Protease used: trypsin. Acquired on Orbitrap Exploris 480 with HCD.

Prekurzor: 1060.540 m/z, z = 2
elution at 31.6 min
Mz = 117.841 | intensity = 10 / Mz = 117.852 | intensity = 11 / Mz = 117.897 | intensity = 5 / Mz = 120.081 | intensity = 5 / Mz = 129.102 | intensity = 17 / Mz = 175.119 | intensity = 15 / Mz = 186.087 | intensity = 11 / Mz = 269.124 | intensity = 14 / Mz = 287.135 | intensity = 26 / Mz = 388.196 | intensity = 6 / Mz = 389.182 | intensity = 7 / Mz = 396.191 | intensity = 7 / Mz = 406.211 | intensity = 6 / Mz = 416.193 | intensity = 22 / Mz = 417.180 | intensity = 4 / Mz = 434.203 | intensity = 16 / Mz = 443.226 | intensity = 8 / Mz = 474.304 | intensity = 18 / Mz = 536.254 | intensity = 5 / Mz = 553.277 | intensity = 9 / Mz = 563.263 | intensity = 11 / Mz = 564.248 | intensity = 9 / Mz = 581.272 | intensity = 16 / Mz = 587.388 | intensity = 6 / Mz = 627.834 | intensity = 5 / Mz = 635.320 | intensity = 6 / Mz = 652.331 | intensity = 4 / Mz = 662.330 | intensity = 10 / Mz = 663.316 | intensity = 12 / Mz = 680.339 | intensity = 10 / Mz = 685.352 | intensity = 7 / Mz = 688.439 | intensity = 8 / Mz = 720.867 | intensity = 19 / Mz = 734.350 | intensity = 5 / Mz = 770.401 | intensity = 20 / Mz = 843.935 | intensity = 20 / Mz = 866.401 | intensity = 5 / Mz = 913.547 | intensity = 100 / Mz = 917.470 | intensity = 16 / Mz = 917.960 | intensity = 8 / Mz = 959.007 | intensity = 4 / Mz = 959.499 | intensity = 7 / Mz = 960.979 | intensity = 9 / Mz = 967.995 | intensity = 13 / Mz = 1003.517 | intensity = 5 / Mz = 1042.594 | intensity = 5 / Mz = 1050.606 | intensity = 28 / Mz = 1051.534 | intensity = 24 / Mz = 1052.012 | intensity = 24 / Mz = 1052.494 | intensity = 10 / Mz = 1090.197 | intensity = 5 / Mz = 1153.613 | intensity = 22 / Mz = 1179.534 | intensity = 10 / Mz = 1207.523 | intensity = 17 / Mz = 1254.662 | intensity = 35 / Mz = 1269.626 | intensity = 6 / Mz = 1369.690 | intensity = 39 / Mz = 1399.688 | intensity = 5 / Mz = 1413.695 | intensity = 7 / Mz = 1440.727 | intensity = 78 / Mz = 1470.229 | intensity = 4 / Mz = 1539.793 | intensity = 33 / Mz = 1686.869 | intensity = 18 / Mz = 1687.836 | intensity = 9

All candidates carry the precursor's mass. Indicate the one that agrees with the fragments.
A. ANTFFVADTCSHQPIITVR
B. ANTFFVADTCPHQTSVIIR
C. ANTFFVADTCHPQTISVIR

C, which is ANTFFVADTCHPQTISVIR.

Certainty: 90%
Matched peaks: imm. F 120.081 | y1 175.119 | b2 186.087 | b3-H2O 269.124 | b3 287.135 | internal-TFF 396.191 | a4 406.211 | b4-H2O 416.193 | b4-NH3 417.180 | b4 434.203 | y4 474.304 | a5 553.277 | b5-H2O 563.263 | b5-NH3 564.248 | b5 581.272 | y5 587.388 | y11(2+) 627.834 | b6-H2O 662.330 | b6-NH3 663.316 | b6 680.339 | y12(2+) 685.352 | y6 688.439 | y13(2+) 720.867 | b7-NH3 734.350 | y14(2+) 770.401 | y15(2+) 843.935 | b8 866.401 | y8 913.547 | y16(2+) 917.470 | y17(2+) 967.995 | y9 1050.606 | p-H2O(2+) 1051.534 | p-NH3(2+) 1052.012 | y10 1153.613 | b11 1207.523 | y11 1254.662 | y12 1369.690 | y13 1440.727 | y14 1539.793 | y15 1686.869